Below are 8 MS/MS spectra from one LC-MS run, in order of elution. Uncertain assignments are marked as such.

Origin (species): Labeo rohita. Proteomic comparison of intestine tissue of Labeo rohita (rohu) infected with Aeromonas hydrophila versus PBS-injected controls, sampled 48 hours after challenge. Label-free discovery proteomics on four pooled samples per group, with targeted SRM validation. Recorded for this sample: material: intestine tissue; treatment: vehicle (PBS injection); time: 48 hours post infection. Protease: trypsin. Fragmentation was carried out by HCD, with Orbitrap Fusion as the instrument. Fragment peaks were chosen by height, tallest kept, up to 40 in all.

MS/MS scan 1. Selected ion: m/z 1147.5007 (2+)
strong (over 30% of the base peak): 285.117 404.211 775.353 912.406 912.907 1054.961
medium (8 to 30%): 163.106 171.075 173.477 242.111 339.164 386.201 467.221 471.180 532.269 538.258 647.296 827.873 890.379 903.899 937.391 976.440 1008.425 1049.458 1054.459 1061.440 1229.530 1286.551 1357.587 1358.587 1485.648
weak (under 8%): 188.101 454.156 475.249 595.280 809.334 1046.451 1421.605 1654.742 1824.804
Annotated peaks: none
Assignment: none found
Neutral mass: 2292.987 Da

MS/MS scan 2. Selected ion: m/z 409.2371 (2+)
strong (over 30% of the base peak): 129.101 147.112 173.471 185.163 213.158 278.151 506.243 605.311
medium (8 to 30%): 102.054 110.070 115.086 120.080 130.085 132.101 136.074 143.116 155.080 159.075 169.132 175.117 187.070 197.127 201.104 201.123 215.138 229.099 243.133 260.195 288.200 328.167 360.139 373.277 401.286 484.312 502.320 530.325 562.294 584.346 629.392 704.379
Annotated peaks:
147.112 y1 +K
278.151 y2 +M
506.243 y4 +PM
605.311 y5 +V
704.379 y6 +V
213.158 b2 +IV
129.101 y1-H2O
130.085 y1-NH3
185.163 a2
169.132 int. VP-CO
197.127 int. VP
201.104 int. PM-CO
229.099 int. PM
328.167 int. VPM
360.139 int. PMM
Assignment: IVVPMMK - 0.90
Bonds covered: 5 of 6 | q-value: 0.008 | Organism: Labeo rohita | Neutral mass: 816.460 Da | Stretches of unproven order: P4-M5

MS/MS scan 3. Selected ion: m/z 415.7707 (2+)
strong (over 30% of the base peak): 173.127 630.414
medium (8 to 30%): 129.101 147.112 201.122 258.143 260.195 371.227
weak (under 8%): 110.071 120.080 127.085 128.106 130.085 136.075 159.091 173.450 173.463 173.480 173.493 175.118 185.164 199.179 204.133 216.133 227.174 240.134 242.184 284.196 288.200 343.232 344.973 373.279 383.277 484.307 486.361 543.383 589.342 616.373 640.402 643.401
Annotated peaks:
147.112 y1 +K
260.195 y2 +L
373.279 y3 +I
486.361 y4 +L
543.383 y5 +G
630.414 y6 +S
201.122 b2 +SL
129.101 y1-H2O
130.085 y1-NH3
242.184 y2-H2O
173.127 a2
199.179 int. LI-CO
227.174 int. LI
240.134 int. LSG-H2O
258.143 int. LSG
284.196 int. GLI
371.227 int. LSGL
Assignment: SLSGLILK - 0.95
Bonds covered: 6 of 7 | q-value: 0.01 | Neutral mass: 829.527 Da | Stretches of unproven order: S1-L2

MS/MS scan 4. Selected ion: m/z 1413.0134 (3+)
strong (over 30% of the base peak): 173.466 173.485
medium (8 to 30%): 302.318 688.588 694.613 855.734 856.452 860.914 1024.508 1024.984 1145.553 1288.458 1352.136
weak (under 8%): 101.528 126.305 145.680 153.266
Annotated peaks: none
Assignment: unknown
Neutral mass: 4236.018 Da

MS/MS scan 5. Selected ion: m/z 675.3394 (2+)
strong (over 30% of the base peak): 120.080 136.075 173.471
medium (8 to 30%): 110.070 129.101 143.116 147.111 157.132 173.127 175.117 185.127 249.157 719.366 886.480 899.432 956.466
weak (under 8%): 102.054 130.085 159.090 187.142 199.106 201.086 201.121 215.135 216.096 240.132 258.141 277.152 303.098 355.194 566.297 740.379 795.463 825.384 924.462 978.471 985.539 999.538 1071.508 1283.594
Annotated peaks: none
Assignment: unidentified
Neutral mass: 1348.664 Da

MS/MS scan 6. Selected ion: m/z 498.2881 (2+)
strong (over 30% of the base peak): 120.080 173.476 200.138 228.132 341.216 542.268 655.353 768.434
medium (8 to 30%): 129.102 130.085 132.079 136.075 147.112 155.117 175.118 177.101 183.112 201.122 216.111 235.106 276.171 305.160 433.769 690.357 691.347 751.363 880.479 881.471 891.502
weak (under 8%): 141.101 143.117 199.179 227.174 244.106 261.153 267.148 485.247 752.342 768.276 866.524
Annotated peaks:
175.118 y1 +R
485.247 y3 +YF
542.268 y4 +G
655.353 y5 +I
768.434 y6 +L
228.132 b2 +NL
341.216 b3 +L
305.160 y2-NH3
200.138 a2
199.179 int. LL-CO
227.174 int. LL
120.080 imm. F
136.075 imm. Y
Assignment: NLLIGYFR - 0.90
Bonds covered: 5 of 7 | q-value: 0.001 | Neutral mass: 994.562 Da | Stretches of unproven order: N1-L2, Y6-F7

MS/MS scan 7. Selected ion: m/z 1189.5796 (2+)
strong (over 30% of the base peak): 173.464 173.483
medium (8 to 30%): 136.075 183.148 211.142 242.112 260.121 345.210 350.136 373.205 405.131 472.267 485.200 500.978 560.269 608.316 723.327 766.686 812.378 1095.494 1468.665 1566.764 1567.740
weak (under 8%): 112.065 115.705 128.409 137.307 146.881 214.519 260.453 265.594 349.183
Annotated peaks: none
Assignment: none found
Neutral mass: 2377.145 Da

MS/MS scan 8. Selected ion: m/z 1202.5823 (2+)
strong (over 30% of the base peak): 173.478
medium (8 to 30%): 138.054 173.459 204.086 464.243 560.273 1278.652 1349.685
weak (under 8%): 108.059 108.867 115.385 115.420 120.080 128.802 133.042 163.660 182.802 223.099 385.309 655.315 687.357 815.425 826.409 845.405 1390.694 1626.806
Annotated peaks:
464.243 y4
826.409 y7 +AYQ
1278.652 y11
1349.685 y12 +A
120.080 imm. F
133.042 imm. C(cam)
Assignment: TFC[+57.0215]GTPDYIAPEIIAYQPYGK - 0.60
Neutral mass: 2403.150 Da